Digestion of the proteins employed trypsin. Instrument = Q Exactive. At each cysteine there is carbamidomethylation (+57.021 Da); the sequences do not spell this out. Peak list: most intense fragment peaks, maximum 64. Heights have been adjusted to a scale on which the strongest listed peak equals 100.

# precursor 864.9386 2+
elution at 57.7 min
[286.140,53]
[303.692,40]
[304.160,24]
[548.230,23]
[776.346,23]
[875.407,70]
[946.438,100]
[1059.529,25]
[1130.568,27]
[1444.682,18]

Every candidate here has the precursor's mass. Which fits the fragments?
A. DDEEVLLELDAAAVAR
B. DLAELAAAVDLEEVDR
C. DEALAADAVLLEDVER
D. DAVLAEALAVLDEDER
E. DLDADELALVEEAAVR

D, peptide DAVLAEALAVLDEDER. Matched b and y ion counts: 0 for A, 1 for B, 1 for C, 8 for D and 0 for E.

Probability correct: 0.99
Ions assigned: 286.140 -> b3, 304.160 -> y2, 548.230 -> y4, 776.346 -> y6, 875.407 -> y7, 946.438 -> y8, 1059.529 -> y9, 1130.568 -> y10